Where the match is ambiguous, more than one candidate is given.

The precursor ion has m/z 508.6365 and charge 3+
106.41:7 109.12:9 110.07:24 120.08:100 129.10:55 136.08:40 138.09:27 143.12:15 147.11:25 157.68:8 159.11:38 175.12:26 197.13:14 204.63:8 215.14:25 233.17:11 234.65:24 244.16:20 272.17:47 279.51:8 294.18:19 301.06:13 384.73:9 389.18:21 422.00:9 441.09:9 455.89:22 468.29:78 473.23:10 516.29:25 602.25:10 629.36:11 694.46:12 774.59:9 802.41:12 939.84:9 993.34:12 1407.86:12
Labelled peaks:
120.08,immonium F
175.12,y1
234.65,y4²⁺
272.17,y2
294.18,int(PVP)
468.29,y4
694.46,y6
Candidate peptides:
1. TKPFPASTLIPVPR (90%)
PTMs: none | Formula: C72H118N18O18 | Monoisotopic mass: 1522.8871 Da | Mass error: +0.3 ppm | Share of listed intensity explained: 37% | Bonds covered: 4 of 13 | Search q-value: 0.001 | Organism: Flavobacterium johnsoniae

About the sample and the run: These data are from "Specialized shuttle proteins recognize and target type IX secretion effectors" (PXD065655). Organism of origin: Flavobacterium johnsoniae. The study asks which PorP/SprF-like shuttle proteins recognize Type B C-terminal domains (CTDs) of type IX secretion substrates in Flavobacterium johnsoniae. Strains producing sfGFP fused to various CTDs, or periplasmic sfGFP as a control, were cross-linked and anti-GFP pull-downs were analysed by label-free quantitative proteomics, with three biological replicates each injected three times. Recorded for this sample: strain: CJ1827 (streptomycin-resistant derivative of ATCC 17061); material: cell lysate; medium: Casitone Yeast Extract (CYE); extract: anti-GFP co-immunoprecipitation after DSSO cross-linking. Digestion protease: trypsin. MS used: Q Exactive Plus. These are deconvoluted peaks, so an ion of higher charge, the precursor included, can appear at its 1+ m/z.